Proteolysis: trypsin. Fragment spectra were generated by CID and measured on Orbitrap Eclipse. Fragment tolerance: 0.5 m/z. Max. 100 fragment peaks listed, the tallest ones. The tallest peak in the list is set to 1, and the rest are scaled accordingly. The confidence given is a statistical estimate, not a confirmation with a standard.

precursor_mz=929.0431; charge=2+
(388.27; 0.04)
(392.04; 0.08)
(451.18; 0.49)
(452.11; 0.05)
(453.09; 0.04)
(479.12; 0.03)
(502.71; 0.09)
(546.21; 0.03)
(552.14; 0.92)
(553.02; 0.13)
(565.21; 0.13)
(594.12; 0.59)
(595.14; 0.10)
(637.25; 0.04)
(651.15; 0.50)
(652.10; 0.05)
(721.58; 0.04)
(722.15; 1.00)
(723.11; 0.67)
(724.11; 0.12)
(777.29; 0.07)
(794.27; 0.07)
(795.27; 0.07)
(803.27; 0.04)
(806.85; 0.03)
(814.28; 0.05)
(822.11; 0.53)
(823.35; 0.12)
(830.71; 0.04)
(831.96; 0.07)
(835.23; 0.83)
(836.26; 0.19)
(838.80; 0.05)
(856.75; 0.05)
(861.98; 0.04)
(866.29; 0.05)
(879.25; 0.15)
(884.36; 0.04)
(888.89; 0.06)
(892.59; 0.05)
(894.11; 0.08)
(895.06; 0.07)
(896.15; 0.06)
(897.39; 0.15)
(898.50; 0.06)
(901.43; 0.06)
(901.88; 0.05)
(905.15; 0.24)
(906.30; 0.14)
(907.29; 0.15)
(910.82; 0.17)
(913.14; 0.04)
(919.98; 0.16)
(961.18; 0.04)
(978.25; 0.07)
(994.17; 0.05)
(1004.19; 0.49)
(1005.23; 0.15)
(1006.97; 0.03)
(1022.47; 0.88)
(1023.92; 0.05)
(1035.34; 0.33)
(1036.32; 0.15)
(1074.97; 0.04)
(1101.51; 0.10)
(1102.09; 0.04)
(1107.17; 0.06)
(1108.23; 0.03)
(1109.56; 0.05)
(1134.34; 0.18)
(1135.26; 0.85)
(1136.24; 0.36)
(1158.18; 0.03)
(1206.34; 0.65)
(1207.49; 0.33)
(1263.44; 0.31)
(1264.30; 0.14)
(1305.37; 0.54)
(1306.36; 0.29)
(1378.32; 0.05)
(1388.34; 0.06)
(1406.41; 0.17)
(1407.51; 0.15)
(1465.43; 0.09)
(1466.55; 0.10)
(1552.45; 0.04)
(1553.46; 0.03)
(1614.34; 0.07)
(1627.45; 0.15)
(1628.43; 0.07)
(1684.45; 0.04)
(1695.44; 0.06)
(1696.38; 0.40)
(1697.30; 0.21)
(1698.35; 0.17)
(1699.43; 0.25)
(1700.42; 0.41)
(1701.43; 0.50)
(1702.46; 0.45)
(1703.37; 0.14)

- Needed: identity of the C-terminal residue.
  K, that is, lysine.

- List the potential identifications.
  [TMTpro]-SSDEVTVIAVTK[TMTpro]
Conf.: firm, 99%

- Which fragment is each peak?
  * 392.04 = b1
* 451.18 = y1
* 452.11 = y1 iso1
* 479.12 = b2
* 552.14 = y2
* 553.02 = y2 iso1
* 594.12 = b3
* 595.14 = b3 iso1
* 651.15 = y3
* 652.10 = y3 iso1
* 722.15 = y4
* 794.27 = a5
* 822.11 = b5
* 835.23 = y5
* 836.26 = y5 iso1
* 905.15 = b6-H2O
* 906.30 = b6-H2O iso1
* 919.98 = precursor-H2O^2
* 1004.19 = b7-H2O
* 1005.23 = b7-H2O iso1
* 1022.47 = b7
* 1035.34 = y7
* 1036.32 = y7 iso1
* 1134.34 = y8
* 1135.26 = b8
* 1136.24 = b8 iso1
* 1206.34 = b9
* 1207.49 = b9 iso1
* 1263.44 = y9
* 1264.30 = y9 iso1
* 1305.37 = b10
* 1306.36 = b10 iso1
* 1388.34 = b11-H2O
* 1406.41 = b11
* 1407.51 = b11 iso1
* 1465.43 = y11
* 1466.55 = y11 iso1

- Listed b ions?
  b1, b2, b3, b5, b7, b8, b9, b10 and b11.

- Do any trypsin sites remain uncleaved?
  None were missed.